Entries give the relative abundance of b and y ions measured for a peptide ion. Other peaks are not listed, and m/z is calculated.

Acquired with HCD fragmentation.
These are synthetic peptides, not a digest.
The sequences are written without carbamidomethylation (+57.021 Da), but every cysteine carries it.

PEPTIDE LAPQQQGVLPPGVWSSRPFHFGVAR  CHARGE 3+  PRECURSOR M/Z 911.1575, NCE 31
(175.119,7.5) [y1], (185.128,1.8) [b2], (246.156,1.0) [y2], (282.181,0.8) [b3], (345.224,0.6) [y3], (402.246,0.9) [y4], (410.240,0.6) [b4], (538.298,1.5) [b5]
(549.314,0.9) [y5], (630.833,1.7) [y11^2+], (666.357,1.2) [b6], (686.373,0.8) [y6], (723.873,2.5) [y12^2+], (773.407,0.6) [y13^2+], (801.918,1.8) [y14^2+], (822.447,1.6) [b8]
(833.442,1.3) [y7], (850.444,19.5) [y15^2+], (898.971,100.0) [y16^2+], (930.494,5.7) [y8], (955.513,42.7) [y17^2+], (1005.047,10.6) [y18^2+], (1033.558,51.1) [y19^2+], (1097.587,27.8) [y20^2+]
(1161.616,24.8) [y21^2+], (1225.646,3.7) [y22^2+], (1274.172,3.0) [y23^2+]

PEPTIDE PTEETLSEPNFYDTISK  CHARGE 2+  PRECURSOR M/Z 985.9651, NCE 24
(147.113,3.8) [y1], (199.108,11.6) [b2], (234.145,19.3) [y2], (328.150,18.2) [b3], (347.229,6.8) [y3], (448.277,14.9) [y4], (457.193,41.7) [b4], (558.241,30.0) [b5]
(563.304,11.6) [y5], (671.325,31.2) [b6], (726.367,10.1) [y6], (757.872,0.7) [y13^2+], (758.357,15.6) [b7], (873.435,5.4) [y7], (886.915,1.9) [y15^2+], (887.399,29.4) [b8]
(984.452,1.1) [b9], (1084.531,100.0) [y9], (1098.495,1.4) [b10], (1213.573,23.4) [y10], (1245.563,2.8) [b11], (1300.606,60.8) [y11], (1408.627,1.0) [b12], (1413.690,21.2) [y12]
(1514.737,13.9) [y13], (1523.654,2.0) [b13], (1624.701,0.9) [b14], (1643.780,4.7) [y14], (1737.785,1.4) [b15], (1772.823,2.4) [y15]

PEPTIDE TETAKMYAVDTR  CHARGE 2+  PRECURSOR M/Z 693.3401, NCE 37
(175.119,10.2) [y1], (231.098,31.0) [b2], (276.167,100.0) [y2], (332.145,12.2) [b3], (391.194,4.1) [y3], (403.182,3.2) [b4], (490.262,3.1) [y4], (492.253,1.9) [y8^2+]
(527.771,1.0) [y9^2+], (531.277,0.9) [b5], (561.299,12.0) [y5], (578.295,1.6) [y10^2+], (662.318,5.8) [b6], (724.362,29.8) [y6], (825.381,1.6) [b7], (855.403,42.9) [y7]
(983.498,18.4) [y8], (1054.535,10.0) [y9], (1155.583,11.0) [y10]

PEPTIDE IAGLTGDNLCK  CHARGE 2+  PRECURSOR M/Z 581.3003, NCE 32
(147.113,24.4) [y1], (185.128,59.7) [b2], (242.150,94.7) [b3], (307.143,40.5) [y2], (404.187,2.9) [y7^2+], (420.228,11.4) [y3], (460.729,2.7) [y8^2+], (534.270,29.5) [y4]
(628.330,2.3) [b7], (649.297,17.5) [y5], (706.319,48.0) [y6], (807.367,100.0) [y7], (920.451,15.9) [y8], (977.472,79.9) [y9], (1048.509,51.0) [y10]